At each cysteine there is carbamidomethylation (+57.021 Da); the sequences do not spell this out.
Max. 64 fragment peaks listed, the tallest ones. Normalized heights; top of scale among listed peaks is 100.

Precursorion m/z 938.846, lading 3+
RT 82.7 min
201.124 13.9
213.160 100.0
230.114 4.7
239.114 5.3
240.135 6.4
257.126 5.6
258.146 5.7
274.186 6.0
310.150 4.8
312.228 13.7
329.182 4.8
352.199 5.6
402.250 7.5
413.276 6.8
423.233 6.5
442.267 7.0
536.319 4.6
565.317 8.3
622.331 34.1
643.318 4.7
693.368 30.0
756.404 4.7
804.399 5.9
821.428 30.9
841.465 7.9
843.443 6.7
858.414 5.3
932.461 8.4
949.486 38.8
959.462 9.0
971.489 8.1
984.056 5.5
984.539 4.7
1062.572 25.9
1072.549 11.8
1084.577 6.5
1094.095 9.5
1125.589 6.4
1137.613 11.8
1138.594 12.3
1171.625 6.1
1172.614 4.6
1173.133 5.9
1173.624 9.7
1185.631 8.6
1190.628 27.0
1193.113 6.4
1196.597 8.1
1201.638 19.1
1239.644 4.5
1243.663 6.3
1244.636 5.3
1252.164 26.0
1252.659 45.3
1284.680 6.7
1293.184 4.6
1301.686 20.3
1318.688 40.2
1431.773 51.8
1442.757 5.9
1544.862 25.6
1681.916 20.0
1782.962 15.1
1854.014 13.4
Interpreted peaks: 201.124 [internal VT], 213.160 [b2], 230.114 [internal TGA], 239.114 [internal TH], 240.135 [internal VTG-H2O], 257.126 [internal QQ], 258.146 [internal VTG], 274.186 [y2], 310.150 [internal ATH], 312.228 [b3], 329.182 [internal VTGA], 352.199 [internal THI], 402.250 [y3], 413.276 [b4], 423.233 [internal IATH], 565.317 [y4], 622.331 [y5], 693.368 [y6], 804.399 [y7-NH3], 821.428 [y7], 841.465 [y14(2+)], 932.461 [y8-NH3], 949.486 [y8], 984.056 [y17(2+)], 1062.572 [y9], 1094.095 [y19(2+)], 1137.613 [y20(2+)], 1173.133 [y21(2+)], 1190.628 [y10], 1193.113 [y22-NH3(2+)], 1201.638 [y22(2+)], 1243.663 [y23-NH3(2+)], 1252.164 [y23(2+)], 1252.659 [b13-H2O], 1293.184 [y24-NH3(2+)], 1301.686 [y24(2+)], 1318.688 [y11], 1431.773 [y12], 1544.862 [y13], 1681.916 [y14], 1782.962 [y15], 1854.014 [y16]
Putative IDs: {"VLVTGASGYIATHIIQQLQQAGYQVR": 0.99}
Mods: none
Formula: C126H204N36O37
Monoisotopic mass: 2813.5188 Da
Share of listed intensity explained: 83%
Backbone bonds with an ion: 22 of 25
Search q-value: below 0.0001
Observed mass: 2813.516 Da
Order not fixed by the main ion series: V1-L2, G8-Y9, V25-R26

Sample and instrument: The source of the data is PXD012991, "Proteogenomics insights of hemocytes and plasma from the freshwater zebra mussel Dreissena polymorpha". The sample material stems from Dreissena polymorpha. Peptides were generated by digestion with trypsin. Acquisition instrument: Q Exactive.